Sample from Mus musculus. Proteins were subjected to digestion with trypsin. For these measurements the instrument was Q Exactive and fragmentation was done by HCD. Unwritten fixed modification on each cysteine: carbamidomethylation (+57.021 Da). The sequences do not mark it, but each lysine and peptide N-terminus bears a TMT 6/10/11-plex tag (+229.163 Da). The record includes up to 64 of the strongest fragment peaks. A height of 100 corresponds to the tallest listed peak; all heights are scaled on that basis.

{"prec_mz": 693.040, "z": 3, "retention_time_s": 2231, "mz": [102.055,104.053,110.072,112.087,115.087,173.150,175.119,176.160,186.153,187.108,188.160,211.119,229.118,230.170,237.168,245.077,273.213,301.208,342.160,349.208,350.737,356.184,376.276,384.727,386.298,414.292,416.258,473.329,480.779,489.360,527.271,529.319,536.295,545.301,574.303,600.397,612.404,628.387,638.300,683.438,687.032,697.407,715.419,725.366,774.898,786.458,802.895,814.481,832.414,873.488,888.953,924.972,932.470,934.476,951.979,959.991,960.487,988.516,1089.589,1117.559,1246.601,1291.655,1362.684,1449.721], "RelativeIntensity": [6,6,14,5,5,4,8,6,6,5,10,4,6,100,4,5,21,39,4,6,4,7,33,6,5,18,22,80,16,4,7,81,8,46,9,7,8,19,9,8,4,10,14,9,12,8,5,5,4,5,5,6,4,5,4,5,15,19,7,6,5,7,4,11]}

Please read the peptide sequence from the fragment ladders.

Precursor m/z 693.040 at 3+ works out to 2076.098 Da neutral mass.

y series (read from the C-terminus; start 19.018, water plus a proton):
y1 376.276: +357.258 = K(+229.16)
y2 473.329: +97.053 = P
y ion 1089.589: +616.260 = an unresolved gap
y ion 1291.655: +202.066 = a gap that could be A + M, or D + S
y ion 1362.684: +71.029 = A
y ion 1449.721: +87.037 = S
Gap between the last y ion and the whole peptide (MH+): 627.38 = an unresolved gap

b ions, from the N-terminus, starting at a proton (1.007):
b1 301.208: +300.201 = A with the terminal +229.16
b2 414.292: +113.084 = L/I
b3 529.319: +115.027 = D
b4 628.387: +99.068 = V
b5 715.419: +87.032 = S
b6 786.458: +71.039 = A
b7 873.488: +87.030 = S
b8 988.516: +115.028 = D
b9 1117.559: +129.043 = E
b10 1246.601: +129.042 = E

From b 1246.601, y 473.329 and the neutral mass: 358.18 = an unresolved gap

Result: ALDVSASDEE[358.18]PK, incomplete where a mass is shown. L stands for leucine or isoleucine, which have the same mass.

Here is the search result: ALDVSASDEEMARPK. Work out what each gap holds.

MAR weighs 358.179, for the gap of 358.18.
Total: 2076.093 Da calculated, 2076.098 Da from the precursor.

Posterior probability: 0.99
What each peak is: 102.055 = Imm-E, 104.053 = Imm-M, 112.087 = Imm-R-NH3, 187.108 = int VS, 229.118 = int LD, 230.170 = tag ion, 237.168 = y2++, 245.077 = int DE, 273.213 = a1, 301.208 = b1, 350.737 = y4++, 376.276 = y1, 386.298 = a2, 414.292 = b2, 416.258 = y5++, 473.329 = y2, 480.779 = y6++, 529.319 = b3, 536.295 = y7-H2O++, 545.301 = y7++, 612.404 = y3-NH3, 628.387 = b4, 683.438 = y4-NH3, 687.032 = prec-H2O+++, 697.407 = b5-H2O, 715.419 = b5, 725.366 = y11++, 774.898 = y12++, 786.458 = b6, 802.895 = b13++, 814.481 = y5-NH3, 832.414 = y13++, 873.488 = b7, 888.953 = y14++, 988.516 = b8, 1089.589 = y7, 1117.559 = b9, 1246.601 = b10, 1291.655 = y9, 1362.684 = y10, 1449.721 = y11